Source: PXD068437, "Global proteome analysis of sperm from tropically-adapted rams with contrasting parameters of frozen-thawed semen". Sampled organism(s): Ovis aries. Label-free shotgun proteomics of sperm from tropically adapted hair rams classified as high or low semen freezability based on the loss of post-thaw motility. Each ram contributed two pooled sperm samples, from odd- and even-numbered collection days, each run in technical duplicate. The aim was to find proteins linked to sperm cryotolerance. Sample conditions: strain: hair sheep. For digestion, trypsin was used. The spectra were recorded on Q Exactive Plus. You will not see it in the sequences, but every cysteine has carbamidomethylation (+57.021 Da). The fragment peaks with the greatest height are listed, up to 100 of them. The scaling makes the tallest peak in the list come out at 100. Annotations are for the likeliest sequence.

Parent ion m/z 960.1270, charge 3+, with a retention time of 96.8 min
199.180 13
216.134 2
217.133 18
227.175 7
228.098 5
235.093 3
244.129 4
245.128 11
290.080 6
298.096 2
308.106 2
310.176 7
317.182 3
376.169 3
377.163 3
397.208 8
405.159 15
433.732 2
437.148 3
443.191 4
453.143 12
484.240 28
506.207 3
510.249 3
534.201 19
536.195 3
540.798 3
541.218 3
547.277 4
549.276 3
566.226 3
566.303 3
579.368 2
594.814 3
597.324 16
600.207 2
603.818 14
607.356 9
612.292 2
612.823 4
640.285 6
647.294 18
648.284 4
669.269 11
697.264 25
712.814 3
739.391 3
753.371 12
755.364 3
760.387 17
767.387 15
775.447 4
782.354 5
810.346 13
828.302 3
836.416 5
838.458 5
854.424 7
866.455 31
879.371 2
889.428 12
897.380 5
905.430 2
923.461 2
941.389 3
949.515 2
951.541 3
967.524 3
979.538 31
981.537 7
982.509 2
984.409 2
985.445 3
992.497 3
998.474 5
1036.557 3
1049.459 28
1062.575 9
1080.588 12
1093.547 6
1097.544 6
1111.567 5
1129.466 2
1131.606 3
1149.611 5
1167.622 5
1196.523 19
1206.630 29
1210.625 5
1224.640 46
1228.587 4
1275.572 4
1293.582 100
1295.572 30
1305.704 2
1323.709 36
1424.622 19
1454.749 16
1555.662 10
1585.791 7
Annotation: y2 +YK at 310.176, y3 +S at 397.208, y4 +S at 484.240, y5 +I at 597.324, y6 +Y at 760.387, y7 +E at 889.428, y8 +C at 1049.459, y9 +F at 1196.523, y10 +P at 1293.582, y10^2 at 647.294, y11 +M at 1424.622, y11^2 at 712.814, y12 +M at 1555.662, b2 +II at 227.175, b6 at 607.356, b7 +C at 767.387, b8 +V at 866.455, b8^2 at 433.732, b9 +L at 979.538, b10 +T at 1080.588, b10^2 at 540.798, b11 +S at 1167.622, b12 +G at 1224.640, b12^2 at 612.823, b13 +V at 1323.709, b14 +M at 1454.749, b15 +M at 1585.791, y10-18 at 1275.572, b10-18 at 1062.575, b11-18 at 1149.611, b12-18 at 1206.630, b12-18^2 at 603.818, b13-18 at 1305.704, a2 at 199.180, a7 at 739.391, a8 at 838.458, a9 at 951.541, internal PF-28 at 217.133, internal SGV at 244.129, internal PF at 245.128, internal CE at 290.080, internal HC at 298.096, internal FC at 308.106, internal MPF at 376.169, internal PFC at 405.159, internal FCE at 437.148, internal CEY at 453.143, internal HCVL at 510.249, internal PFCE at 534.201, internal MPFC at 536.195, internal CEYI at 566.226, internal PFCEY at 697.264, internal PFCEYI at 810.346
Suggested sequence: IISGVHCVLTSGVMMPFCEYISSYK
Confidence: firm, 99%
Share of listed intensity explained: 78% | From protein: Inactive ribonuclease-like protein 9 (JEQ12_017984, A0A836D054) | Taxon: Ovis aries | Measured neutral mass: 2877.359 Da | Residues whose order the peaks leave open: S3-H6, Y24-K25